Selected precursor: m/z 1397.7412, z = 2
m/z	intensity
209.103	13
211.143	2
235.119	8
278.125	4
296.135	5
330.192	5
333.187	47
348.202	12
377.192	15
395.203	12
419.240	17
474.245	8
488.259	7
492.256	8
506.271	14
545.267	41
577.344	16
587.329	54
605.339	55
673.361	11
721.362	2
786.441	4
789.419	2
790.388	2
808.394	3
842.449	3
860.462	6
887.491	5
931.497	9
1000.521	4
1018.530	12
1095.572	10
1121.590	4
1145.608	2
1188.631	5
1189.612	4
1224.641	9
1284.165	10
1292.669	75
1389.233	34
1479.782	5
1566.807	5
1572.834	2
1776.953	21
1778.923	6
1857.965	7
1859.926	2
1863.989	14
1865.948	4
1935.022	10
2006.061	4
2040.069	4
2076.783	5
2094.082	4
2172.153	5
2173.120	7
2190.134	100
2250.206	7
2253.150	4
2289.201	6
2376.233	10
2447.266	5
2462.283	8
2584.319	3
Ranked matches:
- LPHASVPSAASPLSSGLTSFTLKPDGTR (99%)
PTMs: none
Formula: C123H200N34O40
Calculated mass: 2793.4661 Da
Cleavages seen: 18 of 27
Protein: Sal-like protein 4 (Sall4, Q8BX22)
Location: 295-322
Species: Mus musculus
Stretches of unproven order: L1-P2, P7-S8, P12-L13, S15-L17, S19-F20, P24-D25, G26-R28
Annotated peaks:
HA internal 209.103
b(2) 211.143
PH internal 235.119
HAS-H2O internal 278.125
HAS internal 296.135
b(3)-H2O 330.192
y(3) 333.187
b(3) 348.202
HASV internal 395.203
b(4) 419.240
b(5)-H2O 488.259
PHASV internal 492.256
b(5) 506.271
y(5) 545.267
a(6) 577.344
b(6)-H2O 587.329
b(6) 605.339
y(6) 673.361
y(7) 786.441
b(8) 789.419
b(9)-H2O 842.449
b(9) 860.462
y(8) 887.491
b(10) 931.497
b(11)-H2O 1000.521
b(11) 1018.530
y(22) 2+ 1095.572
y(10) 1121.590
y(24) 2+ 1188.631
y(26)-NH3 2+ 1284.165
y(26) 2+ 1292.669
prec-NH3 2+ 1389.233
y(14) 1479.782
y(15) 1566.807
b(17) 1572.834
y(17) 1776.953
y(18) 1863.989
y(19) 1935.022
y(20) 2006.061
y(22)-NH3 2173.120
y(22) 2190.134
b(23) 2250.206
y(23) 2289.201
y(24) 2376.233
y(25) 2447.266
b(25) 2462.283
y(26) 2584.319

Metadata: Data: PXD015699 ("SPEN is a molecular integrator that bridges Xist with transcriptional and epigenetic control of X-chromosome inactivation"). The sample analysed here came from Mus musculus. The sample: material: nuclear extract; extract: GFP-trap immunoprecipitate. Protease: trypsin. Precursors were fragmented using HCD; instrument: Q Exactive HF-X.